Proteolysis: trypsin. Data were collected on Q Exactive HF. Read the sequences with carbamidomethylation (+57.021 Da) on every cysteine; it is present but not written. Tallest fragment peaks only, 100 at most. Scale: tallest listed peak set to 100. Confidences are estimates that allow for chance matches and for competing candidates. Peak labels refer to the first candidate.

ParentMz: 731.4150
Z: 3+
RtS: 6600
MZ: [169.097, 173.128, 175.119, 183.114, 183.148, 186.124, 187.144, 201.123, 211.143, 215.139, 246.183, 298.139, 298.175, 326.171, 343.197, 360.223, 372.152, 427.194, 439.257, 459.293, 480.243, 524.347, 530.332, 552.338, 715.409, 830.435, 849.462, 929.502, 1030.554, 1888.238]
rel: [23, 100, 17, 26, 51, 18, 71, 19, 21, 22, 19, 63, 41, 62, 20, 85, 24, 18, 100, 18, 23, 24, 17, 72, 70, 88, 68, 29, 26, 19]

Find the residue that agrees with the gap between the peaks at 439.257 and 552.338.
Gap 113.081: leucine or isoleucine (L/I), residue mass 113.084.

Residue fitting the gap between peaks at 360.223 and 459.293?
Gap: 99.070 | Match: valine (V) | Residue mass: 99.068

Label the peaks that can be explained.
y2 = 246.183 | y3 = 360.223 | y4 = 459.293 | y5 = 530.332 | y7 = 715.409 | y8 = 830.435 | y9 = 929.502 | y10 = 1030.554 | b2 = 211.143 | b4 = 439.257 | b5 = 552.338 | b8 = 849.462 | y3-NH3 = 343.197 | a2 = 183.148 | a5 = 524.347 | int(PA) = 169.097 | int(VT-CO) = 173.128 | int(VT-H2O) = 183.114 | int(TI-CO) = 187.144 | int(VT) = 201.123 | int(TI) = 215.139 | int(PAE) = 298.139 | int(PID) = 326.171 | int(DGQA) = 372.152

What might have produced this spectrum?
LPIDIPAEVTITVDGQAVNVK
How sure: good